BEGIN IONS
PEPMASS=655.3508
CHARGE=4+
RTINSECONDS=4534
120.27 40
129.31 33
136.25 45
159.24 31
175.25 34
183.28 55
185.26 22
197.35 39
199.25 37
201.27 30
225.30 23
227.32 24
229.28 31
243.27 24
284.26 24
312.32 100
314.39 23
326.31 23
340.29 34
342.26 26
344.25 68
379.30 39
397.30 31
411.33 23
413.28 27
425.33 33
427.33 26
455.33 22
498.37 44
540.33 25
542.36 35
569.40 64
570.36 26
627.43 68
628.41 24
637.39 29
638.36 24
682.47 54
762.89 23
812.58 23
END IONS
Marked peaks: imm W at 159.24, y1 at 175.25, b2 at 199.25, y2 at 312.32, y3 at 498.37, b13+++ at 542.36, y4 at 569.40, y4 isotope at 570.36, y5 at 682.47, b12++ at 762.89, b13++ at 812.58
Putative peptide: TPERWEQLKDQIVEALLAWHR
How sure: high
Modifications: none | Chemical formula: C119H184N34O33 | Theoretical neutral mass: 2617.3765 Da | Mass error: -0.9 ppm | Matched intensity: 33% | Taxon: Escherichia coli | Measured neutral mass: 2617.374 Da

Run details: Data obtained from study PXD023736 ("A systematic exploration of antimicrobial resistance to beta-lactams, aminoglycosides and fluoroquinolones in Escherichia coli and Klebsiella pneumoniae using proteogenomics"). organism=Escherichia coli. The sample: material: cell pellet; medium: Mueller-Hinton II broth; time: overnight culture. Protein cleavage by trypsin. Instrument = Orbitrap Fusion Lumos; fragmentation = HCD. Fragment m/z values are accurate only to about 0.5.